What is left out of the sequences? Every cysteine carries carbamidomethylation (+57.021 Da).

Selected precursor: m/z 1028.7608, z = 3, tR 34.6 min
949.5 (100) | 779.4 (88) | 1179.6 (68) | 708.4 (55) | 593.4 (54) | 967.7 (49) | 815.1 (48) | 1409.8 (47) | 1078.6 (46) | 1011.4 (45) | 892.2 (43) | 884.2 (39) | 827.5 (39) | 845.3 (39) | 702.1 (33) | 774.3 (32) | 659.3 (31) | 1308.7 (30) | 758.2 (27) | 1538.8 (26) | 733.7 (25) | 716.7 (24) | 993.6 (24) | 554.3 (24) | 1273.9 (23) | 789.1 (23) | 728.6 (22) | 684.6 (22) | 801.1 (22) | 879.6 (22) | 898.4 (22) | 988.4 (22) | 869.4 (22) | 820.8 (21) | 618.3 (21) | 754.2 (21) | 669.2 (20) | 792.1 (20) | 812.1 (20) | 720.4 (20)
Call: SDQEQADAAEDADEAETETEGLADGDFVR - 0.90
Modified residues: none; Elemental formula: C123H186N34O59; Bonds covered: 12 of 28
Explained peaks: 949.5 = y9; 779.4 = y7; 1179.6 = y11; 708.4 = y6; 593.4 = y5; 1409.8 = y13; 1078.6 = y10; 845.3 = b8; 774.3 = b7; 659.3 = b6; 1308.7 = y12; 1538.8 = y14; 898.4 = b9-H2O

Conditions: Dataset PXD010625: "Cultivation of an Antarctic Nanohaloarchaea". Experimental condition: run type: fraction series; organism: Candidatus Nanohaloarchaeum antarcticus with Halorubrum lacusprofundi (enrichment co-culture); material: cells (whole cell protein extract); extract: SDS-PAGE gel slice, in-gel trypsin digest; fraction: gel slice above 315 kDa. The digest was prepared with trypsin. Instrument of acquisition: Orbitrap Fusion Lumos. Fragment masses are of low resolution, good to about 0.5 m/z.